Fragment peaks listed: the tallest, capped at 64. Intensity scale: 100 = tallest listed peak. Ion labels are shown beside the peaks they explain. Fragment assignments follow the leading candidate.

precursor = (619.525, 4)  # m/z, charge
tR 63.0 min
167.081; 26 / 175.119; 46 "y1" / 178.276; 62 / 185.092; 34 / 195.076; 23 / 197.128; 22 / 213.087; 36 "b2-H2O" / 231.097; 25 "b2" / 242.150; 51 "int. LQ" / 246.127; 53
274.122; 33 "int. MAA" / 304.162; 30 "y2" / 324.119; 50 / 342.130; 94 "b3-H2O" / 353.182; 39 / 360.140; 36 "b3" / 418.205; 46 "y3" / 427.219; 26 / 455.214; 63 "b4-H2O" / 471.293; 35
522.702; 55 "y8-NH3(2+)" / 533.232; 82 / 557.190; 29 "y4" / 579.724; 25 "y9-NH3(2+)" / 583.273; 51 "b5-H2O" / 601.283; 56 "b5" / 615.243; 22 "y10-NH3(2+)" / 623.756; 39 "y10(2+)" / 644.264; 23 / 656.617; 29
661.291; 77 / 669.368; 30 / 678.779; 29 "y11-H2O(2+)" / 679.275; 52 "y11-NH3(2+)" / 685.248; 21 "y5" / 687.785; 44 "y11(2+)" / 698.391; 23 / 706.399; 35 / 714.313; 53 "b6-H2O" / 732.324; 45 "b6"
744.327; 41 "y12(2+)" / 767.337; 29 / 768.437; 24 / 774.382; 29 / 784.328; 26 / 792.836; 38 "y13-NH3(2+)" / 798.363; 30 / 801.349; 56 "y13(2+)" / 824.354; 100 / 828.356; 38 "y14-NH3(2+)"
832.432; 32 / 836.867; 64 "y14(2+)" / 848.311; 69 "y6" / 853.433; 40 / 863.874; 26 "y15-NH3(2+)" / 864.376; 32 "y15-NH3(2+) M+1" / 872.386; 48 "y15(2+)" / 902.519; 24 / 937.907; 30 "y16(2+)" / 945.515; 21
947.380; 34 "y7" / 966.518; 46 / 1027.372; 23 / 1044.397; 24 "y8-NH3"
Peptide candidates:
1. ETELQMAANLQANNVYQDNER with an aluminium ion in place of three protons (+23.958 Da) (unlocalised): 90%
From protein: DNA replication licensing factor MCM6 (MCM6, P53091); Protein positions: 479-499; Taxon: Saccharomyces cerevisiae; Measured neutral mass: 2474.071 Da

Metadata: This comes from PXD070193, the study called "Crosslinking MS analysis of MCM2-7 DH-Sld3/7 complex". The sample was obtained from Saccharomyces cerevisiae. Crosslinking mass spectrometry was used to check the 3D organisation of the phosphorylated MCM2-7 double hexamer bound to Sld3-Sld7, especially the flexible Sld3/7 regions, in support of cryo-EM models. A single BS3-crosslinked preparation was digested and fractionated by size exclusion chromatography, and each fraction was analysed by LC-MS/MS, with some fractions injected twice. Experimental condition: run type: fraction series; material: purified MCM2-7 double hexamer-Sld3/Sld7 protein complex; treatment: BS3 crosslinking; dose: 5 mM BS3; extract: tryptic peptides, size exclusion enriched crosslinked peptides; fraction: SEC fraction 9. Cleaved with trypsin. For these measurements the instrument was Orbitrap Fusion Lumos.